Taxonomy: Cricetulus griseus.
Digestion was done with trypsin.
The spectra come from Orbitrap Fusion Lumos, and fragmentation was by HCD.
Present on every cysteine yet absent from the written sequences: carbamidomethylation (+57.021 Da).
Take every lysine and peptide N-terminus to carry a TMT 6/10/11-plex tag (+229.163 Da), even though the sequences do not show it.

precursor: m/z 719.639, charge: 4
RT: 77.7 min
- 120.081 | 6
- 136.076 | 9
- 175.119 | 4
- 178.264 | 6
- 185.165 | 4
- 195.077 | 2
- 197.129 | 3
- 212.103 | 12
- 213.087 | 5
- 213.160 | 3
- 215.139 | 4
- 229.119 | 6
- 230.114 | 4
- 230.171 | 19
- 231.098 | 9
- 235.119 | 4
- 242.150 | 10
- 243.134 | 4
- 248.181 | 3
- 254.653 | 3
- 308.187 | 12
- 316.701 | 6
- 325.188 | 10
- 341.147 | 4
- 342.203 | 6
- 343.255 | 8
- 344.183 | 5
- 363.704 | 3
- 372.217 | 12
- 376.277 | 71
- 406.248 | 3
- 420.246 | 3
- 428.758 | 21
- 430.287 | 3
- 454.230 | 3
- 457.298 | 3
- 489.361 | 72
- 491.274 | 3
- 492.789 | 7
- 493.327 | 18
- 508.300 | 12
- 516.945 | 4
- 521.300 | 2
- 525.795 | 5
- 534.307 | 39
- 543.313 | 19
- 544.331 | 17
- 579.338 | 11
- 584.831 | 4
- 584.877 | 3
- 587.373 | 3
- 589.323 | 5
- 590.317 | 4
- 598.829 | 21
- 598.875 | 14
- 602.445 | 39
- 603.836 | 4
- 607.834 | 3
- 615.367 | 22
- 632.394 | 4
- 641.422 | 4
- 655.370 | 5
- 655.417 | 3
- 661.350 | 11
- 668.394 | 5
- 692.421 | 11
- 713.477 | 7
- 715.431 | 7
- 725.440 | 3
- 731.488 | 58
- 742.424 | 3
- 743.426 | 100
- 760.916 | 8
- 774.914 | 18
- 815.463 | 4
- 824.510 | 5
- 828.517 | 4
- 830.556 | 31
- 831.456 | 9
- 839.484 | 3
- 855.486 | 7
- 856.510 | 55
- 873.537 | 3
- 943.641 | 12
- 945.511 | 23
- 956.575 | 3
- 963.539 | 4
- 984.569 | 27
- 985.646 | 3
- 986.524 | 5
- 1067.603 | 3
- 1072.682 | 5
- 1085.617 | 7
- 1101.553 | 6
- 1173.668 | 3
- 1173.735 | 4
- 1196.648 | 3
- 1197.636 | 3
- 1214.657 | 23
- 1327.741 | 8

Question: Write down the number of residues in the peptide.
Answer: 20 amino acid residues.

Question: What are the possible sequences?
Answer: MLDEMKDNLLLDMYLAPHVR (0.98)

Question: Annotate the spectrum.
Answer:
m/z 175.119: y1+ +R
m/z 508.300: y4+ +PHV
m/z 254.653: y4++
m/z 579.338: y5+ +A
m/z 692.421: y6+ +L
m/z 855.486: y7+ +Y
m/z 986.524: y8+ +M
m/z 1101.553: y9+ +D
m/z 589.323: b3+ +MLD
m/z 603.836: b6++ +EMK
m/z 661.350: b7++ +D
m/z 774.914: b9++ +NL
m/z 831.456: b10++ +L
m/z 945.511: b12++ +LD
m/z 491.274: y4-NH3+
m/z 136.076: imm Y
m/z 230.171: cleaved tag
Likely also present: ISNAQLQTELVEILK (3+, m/z 719.77): y1+ 376.277, b2+ 430.287, y2+ 489.361, b3+ 544.331, y3+ 602.445, b4+ 615.367, y4+ 731.488, b5+ 743.426, y5+ 830.556, b6+ 856.510, y6+ 943.641, b7+ 984.569, y7+ 1072.682, b8+ 1085.617, y8+ 1173.735, b9+ 1214.657, b10+ 1327.741